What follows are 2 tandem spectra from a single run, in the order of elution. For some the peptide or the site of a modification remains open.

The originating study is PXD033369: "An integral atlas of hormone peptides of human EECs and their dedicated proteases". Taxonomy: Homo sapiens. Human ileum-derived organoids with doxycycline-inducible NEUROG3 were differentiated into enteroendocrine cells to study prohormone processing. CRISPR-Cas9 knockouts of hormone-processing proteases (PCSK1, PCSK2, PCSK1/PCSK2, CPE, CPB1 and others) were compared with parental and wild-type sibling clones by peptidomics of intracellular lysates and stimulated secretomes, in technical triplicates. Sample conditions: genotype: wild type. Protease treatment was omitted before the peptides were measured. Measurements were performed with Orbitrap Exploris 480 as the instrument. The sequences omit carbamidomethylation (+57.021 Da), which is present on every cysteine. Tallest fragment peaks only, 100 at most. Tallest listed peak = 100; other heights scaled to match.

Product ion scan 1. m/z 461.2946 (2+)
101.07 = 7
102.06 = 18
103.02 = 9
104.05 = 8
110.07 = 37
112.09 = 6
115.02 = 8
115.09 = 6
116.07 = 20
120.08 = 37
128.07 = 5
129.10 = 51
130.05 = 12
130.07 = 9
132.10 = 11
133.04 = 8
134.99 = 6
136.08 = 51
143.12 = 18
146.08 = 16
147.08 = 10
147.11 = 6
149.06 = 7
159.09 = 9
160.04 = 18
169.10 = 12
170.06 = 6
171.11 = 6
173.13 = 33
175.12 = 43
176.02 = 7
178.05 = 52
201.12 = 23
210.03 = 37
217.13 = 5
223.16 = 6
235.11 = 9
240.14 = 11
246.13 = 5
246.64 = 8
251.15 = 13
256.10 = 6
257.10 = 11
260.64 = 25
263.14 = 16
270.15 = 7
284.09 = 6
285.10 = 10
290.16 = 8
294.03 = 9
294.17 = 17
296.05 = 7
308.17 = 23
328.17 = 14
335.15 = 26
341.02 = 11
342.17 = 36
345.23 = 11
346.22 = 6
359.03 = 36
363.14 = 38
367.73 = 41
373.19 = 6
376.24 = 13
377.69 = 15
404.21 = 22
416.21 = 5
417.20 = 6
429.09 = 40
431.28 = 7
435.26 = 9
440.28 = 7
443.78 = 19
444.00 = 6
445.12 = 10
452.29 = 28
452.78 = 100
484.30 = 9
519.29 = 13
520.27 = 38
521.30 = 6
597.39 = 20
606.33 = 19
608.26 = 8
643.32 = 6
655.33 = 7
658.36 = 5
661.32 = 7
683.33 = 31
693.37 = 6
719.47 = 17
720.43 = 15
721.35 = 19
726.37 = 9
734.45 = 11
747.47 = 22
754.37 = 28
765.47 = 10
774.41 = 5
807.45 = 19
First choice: GLHLRGIR - 0.45; something else - 0.55
Observed mass: 920.575 Da
Matched peaks: 452.78: prec-17^2+ | 175.12: y1 | 367.73: y6-17^2+ | 110.07: Imm-H | 452.29: prec-18^2+ | 308.17: b3 | 747.47: b7 | 597.39: y5-17 | 143.12: a2 | 719.47: a7 | 376.24: y6^2+ | 345.23: y3 | 734.45: y6-17 | 484.30: y4-17 | 290.16: b3-18 | 112.09: Imm-R-17 | 171.11: b2

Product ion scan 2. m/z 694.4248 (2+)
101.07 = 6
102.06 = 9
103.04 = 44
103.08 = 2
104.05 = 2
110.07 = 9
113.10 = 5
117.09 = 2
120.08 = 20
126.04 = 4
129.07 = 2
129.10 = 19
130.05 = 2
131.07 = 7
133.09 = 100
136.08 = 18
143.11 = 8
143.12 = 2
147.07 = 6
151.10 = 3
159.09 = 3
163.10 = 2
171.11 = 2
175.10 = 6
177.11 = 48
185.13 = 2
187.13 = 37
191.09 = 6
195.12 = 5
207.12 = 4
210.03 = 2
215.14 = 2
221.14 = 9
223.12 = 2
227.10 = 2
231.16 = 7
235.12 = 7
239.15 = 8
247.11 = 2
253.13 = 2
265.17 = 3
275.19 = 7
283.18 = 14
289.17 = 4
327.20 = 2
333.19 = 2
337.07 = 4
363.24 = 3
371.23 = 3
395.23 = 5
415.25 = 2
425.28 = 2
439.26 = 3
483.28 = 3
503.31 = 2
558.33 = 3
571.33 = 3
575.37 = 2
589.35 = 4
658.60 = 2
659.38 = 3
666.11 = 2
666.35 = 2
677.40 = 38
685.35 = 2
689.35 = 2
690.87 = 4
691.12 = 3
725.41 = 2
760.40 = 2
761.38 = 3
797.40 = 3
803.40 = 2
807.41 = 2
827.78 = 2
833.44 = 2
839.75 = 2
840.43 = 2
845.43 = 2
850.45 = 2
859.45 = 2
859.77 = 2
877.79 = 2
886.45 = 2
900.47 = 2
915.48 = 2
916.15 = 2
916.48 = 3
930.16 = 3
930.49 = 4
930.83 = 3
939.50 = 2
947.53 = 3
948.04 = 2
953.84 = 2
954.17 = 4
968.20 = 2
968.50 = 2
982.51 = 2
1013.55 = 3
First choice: no peptide assigned
Observed mass: 1386.835 Da